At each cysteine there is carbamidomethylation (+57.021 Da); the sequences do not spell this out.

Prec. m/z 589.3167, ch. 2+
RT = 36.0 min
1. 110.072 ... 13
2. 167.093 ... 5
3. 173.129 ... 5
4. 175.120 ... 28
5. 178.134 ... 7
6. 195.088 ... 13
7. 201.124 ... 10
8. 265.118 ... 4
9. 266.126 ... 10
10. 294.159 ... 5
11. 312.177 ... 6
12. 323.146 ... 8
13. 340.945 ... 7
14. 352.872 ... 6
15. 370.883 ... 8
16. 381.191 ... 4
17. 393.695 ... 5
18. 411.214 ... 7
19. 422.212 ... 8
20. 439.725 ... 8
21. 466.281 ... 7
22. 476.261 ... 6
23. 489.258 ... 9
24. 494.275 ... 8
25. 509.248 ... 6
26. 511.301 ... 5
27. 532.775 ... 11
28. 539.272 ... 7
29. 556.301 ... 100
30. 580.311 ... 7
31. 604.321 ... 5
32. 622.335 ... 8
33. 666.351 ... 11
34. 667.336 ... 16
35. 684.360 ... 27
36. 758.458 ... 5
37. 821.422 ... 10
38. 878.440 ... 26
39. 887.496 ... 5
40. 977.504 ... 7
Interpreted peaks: y1 +R (175.120); y2 +H (312.177); y4 +PF (556.301); y5 +Q (684.360); y6 +H (821.422); y6^2 (411.214); y7 +G (878.440); y7^2 (439.725); y8 +V (977.504); y8^2 (489.258); y9^2 +S (532.775); b2 +LS (201.124); b5 +VGH (494.275); b6 +Q (622.335); y4-NH3 (539.272); y5-NH3 (667.336); b5-H2O (476.261); b6-H2O (604.321); a2 (173.129); a5 (466.281); p-H2O^2 (580.311); internal GH-CO (167.093); internal GH (195.088); internal HQ (266.126); internal VGH (294.159); internal GHQ (323.146); internal SVGH (381.191); imm. H (110.072)
First choice: LSVGHQPFHR (confidence 0.99)
Modifications: none; Calculated mass: 1176.6152 Da; Precursor mass error: +3.1 ppm; Organism: Homo sapiens; Order not shown by the fragments: P7-F8

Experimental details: Organism(s): Homo sapiens. The technique used to fragment the peptides was HCD.